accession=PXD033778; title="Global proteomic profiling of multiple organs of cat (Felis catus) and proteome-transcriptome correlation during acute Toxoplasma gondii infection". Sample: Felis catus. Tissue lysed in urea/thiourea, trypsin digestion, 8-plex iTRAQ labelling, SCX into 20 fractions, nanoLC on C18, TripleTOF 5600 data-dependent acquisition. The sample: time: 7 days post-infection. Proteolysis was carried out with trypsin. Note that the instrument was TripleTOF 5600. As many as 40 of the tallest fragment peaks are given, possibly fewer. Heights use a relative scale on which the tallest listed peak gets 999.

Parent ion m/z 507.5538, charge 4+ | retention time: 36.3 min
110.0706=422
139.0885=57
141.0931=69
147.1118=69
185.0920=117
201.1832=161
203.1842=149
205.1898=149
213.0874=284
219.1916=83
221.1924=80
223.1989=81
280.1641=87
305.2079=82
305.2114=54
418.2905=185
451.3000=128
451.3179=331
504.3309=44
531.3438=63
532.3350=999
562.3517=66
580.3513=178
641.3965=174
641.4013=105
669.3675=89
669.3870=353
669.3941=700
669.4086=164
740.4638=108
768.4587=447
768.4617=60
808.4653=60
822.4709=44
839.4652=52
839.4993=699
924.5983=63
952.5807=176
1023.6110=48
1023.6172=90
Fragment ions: {"y1+ +K[+304.2054]": 451.32, "y2+ +E": 580.35, "y4+ +DL": 808.47, "b1+ +[+304.2054]-L": 418.29, "b2+ +N": 532.34, "b3+ +H": 669.39, "b4+ +V": 768.46, "b5+ +A": 839.50, "b6+ +I": 952.58, "b7+ +A": 1023.62, "y2-H2O+": 562.35, "b5-NH3+": 822.47, "a3+": 641.40, "a4+": 740.46, "internal PD-CO": 185.09, "internal PD": 213.09, "imm. H": 110.07, "cleaved tag": 305.21}
Proposed sequence: [+304.2054]-LNHVAIAVPDLEK[+304.2054] - 0.99
Modifications: an iTRAQ 8-plex tag on the N-terminus and an iTRAQ 8-plex tag on K13
Calculated monoisotopic mass: 2026.2036 Da
Precursor error: -8.6 ppm
Intensity explained: 63%
Bonds covered: 10 of 12
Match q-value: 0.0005
Taxon: Felis catus